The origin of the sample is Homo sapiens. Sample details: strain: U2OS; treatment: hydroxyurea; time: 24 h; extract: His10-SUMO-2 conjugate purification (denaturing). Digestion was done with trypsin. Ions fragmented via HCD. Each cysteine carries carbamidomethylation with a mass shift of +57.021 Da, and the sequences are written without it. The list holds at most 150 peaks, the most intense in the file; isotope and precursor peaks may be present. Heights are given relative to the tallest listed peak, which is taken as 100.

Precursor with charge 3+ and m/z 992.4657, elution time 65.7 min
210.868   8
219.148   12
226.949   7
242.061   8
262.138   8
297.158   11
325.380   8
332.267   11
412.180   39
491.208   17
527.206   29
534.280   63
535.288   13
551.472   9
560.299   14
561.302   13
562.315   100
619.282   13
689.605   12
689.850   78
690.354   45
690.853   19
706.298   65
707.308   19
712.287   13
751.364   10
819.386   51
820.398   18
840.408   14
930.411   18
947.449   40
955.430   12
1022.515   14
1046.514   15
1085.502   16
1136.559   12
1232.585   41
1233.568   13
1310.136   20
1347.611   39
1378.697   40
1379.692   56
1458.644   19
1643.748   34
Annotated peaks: 219.148 = a(2); 262.138 = y(2); 297.158 = int(PAQ); 491.208 = y(4); 706.298 = y(6); 707.308 = y(6) M+1; 819.386 = y(7); 930.411 = y(8)-NH3; 947.449 = y(8); 1046.514 = y(9); 1232.585 = y(11); 1347.611 = y(12); 1458.644 = y(13)-NH3; 1643.748 = y(15)
Shortlist:
1. FVPAENDSILMNPAQDGEVQLSQNDDK at M+1, 90%
Elemental formula: C125H196N34O48S
Intensity explained: 35%
Backbone bonds with an ion: 9 of 26
Taxon: Homo sapiens
Order not shown by the fragments: F1-N12, P13-Q15, G17-E18, S22-Q23, N24-D25, D26-K27